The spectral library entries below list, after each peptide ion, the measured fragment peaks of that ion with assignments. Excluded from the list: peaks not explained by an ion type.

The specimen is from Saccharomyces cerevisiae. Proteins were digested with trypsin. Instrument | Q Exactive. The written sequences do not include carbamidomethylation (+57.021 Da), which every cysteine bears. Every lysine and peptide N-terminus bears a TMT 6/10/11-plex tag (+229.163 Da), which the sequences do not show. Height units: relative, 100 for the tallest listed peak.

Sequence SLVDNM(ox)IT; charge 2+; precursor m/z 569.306
230.171 49 cleaved tag
317.203 11 b1
430.288 36 b2
501.361 7 a3
529.356 30 b3
644.383 92 b4
730.432 10 a5
740.417 7 b5-H2O
758.427 100 b5
841.463 6 b6-CH4SO
905.462 7 b6
How sure: 0.99

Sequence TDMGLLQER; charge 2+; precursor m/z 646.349
158.093 17 y1-NH3
175.119 59 y1
230.171 100 cleaved tag
303.224 7 a1
331.219 12 b1
446.246 35 b2
577.286 8 b3
634.308 45 b4
715.411 7 y6
719.398 22 a5
747.392 57 b5
846.452 54 y7
860.477 18 b6
961.478 11 y8
988.536 8 b7
How sure: 0.99

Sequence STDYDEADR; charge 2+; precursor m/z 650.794
112.087 12 imm(R-NH3)
136.076 16 imm(Y)
158.093 17 y1-NH3
175.119 100 y1
230.171 44 cleaved tag
245.077 8 internal DE
273.120 16 y2-NH3
279.098 6 internal DY
289.208 9 a1
290.146 5 y2
317.203 14 b1
344.157 7 y3-NH3
361.184 21 y3
418.251 8 b2
472.216 5 y4-H2O
490.226 50 y4
533.278 58 b3
605.254 5 y5
668.346 5 a4
696.341 13 b4
768.317 40 y6
811.368 65 b5
883.344 5 y7
912.416 8 a6
940.412 22 b6
984.392 6 y8
1011.448 6 b7
1126.475 10 b8
How sure: 0.99